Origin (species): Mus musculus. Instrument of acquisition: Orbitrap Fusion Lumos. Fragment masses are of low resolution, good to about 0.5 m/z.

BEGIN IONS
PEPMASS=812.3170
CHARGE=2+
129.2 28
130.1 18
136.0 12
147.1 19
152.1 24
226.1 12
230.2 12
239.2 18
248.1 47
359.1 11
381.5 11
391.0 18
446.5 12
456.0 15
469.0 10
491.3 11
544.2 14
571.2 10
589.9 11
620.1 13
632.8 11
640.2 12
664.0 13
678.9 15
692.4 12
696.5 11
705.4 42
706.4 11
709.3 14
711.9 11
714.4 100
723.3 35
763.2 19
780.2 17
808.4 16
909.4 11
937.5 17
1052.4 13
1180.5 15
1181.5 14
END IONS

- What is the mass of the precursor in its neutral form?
  The calculation (m/z − 1.00728) × 2 returns 1622.619 Da.

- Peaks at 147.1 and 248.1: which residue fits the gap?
  Here the gap is 101.0, a match for threonine (T) with its residue mass of 101.0.

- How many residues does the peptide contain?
  Residue count: 13.

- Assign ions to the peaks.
  y1 at 147.1, y2 at 248.1, y4 at 491.3, b5 at 571.2, y1-H2O at 129.2, y3-H2O at 359.1, b2-NH3 at 239.2, b6-H3PO4 at 640.2, y5 or y10++ at 620.1

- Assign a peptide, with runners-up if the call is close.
  VREGES[+79.9663]S[+79.9663]VENETK
Reliability: 0.99

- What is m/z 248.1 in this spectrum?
  The peak at m/z 248.1 belongs to y2, i.e. the last 2 residues (TK), charge 1+.

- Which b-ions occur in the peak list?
  b5.

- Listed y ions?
  y1, y2 and y4.